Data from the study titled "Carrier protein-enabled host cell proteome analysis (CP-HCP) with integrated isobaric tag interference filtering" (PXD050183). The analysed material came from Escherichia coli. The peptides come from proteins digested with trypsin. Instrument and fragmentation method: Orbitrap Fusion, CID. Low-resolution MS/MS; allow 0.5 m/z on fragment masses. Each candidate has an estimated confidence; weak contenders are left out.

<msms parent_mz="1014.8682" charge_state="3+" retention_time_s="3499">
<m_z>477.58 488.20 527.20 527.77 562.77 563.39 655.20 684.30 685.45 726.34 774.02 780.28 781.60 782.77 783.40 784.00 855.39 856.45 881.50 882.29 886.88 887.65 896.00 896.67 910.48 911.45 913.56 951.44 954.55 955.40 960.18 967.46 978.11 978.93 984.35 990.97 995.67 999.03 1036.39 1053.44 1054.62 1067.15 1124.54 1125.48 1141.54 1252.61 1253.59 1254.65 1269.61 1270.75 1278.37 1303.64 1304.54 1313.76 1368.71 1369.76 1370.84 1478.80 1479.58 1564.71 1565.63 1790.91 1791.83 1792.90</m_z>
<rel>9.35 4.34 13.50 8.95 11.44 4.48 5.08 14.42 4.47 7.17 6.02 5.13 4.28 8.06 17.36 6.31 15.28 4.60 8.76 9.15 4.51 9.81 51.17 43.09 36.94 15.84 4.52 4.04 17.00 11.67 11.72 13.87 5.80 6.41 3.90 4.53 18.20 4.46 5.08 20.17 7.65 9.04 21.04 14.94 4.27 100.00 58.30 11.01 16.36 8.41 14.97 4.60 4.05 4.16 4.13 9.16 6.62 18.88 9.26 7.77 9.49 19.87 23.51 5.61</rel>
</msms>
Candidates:
* (tmt)-AQPEAEVVAQPEPVVEETPEPVAIER	0.99
Mass error: +2.2 ppm | Share of listed intensity explained: 72% | Bonds covered: 14 of 25 | From protein: Signal recognition particle receptor FtsY (ftsY, P10121) | Species: Escherichia coli | Residues the ladder does not order: A1-E4, P11-E12, P13-V14, E16-T18, P19-E20, P21-V22, I24-R26
Assignments: 488.20 is y4+, 684.30 is y6+, 910.48 is y8+, 1269.61 is y11+, 1368.71 is y12+, 1564.71 is y14+, 783.40 is y14++, 1790.91 is y16+, 896.00 is y16++, 960.18 is y17++, 995.67 is y18++, 655.20 is b4+, 726.34 is b5+, 855.39 is b6+, 954.55 is b7+, 1053.44 is b8+, 1124.54 is b9+, 562.77 is b9++, 1252.61 is b10+, 1478.80 is b12+, 887.65 is b15++, 1067.15 is b18++, 1278.37 is b22++, 1313.76 is b23++, 774.02 is y14-H2O++, 886.88 is y16-H2O++, 685.45 is y6+ isotope, 856.45 is b6+ isotope, 911.45 is y8+ isotope, 955.40 is b7+ isotope, 1054.62 is b8+ isotope, 1125.48 is b9+ isotope, 1253.59 is b10+ isotope, 1270.75 is y11+ isotope, 1791.83 is y16+ isotope